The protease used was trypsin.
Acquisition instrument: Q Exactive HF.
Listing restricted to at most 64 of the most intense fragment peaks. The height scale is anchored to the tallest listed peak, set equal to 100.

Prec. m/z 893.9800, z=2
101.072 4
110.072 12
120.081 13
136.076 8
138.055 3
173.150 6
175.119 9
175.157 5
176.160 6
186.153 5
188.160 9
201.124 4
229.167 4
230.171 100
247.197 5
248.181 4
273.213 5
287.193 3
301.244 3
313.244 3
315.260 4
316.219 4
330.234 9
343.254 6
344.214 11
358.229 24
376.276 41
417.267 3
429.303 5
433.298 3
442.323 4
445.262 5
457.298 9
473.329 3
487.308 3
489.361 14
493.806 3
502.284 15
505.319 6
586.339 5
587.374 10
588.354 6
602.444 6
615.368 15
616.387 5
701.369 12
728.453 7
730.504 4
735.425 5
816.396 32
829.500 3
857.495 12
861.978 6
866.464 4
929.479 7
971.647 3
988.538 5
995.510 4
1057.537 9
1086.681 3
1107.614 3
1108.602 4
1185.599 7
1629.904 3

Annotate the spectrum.
  230.171 intact tag
  376.276 y(1)
  615.368 b(4)
  502.284 b(3)
  120.081 imm. F
  857.495 b(6)
  344.214 b(1)
  587.374 a(4)
  728.453 b(5)
  505.319 y(2)
  861.978 p-CH4SO^2
  588.354 y(3)-CH4SO
  988.538 b(7)
  445.262 b(2)
  735.425 y(4)-CH4SO
  316.219 a(1)
  866.464 y(5)-CH4SO
  995.510 y(6)-CH4SO
  417.267 a(2)
  487.308 y(2)-H2O
  829.500 a(6)

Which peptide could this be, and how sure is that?
[TMT6plex]-NTGIIEMFM[Oxidation]EK[TMT6plex]
Reliability: 85%
Other possibilities: [TMT6plex]-NTGIIEM[Oxidation]FMEK[TMT6plex] 10%
The peaks do not settle the modification site.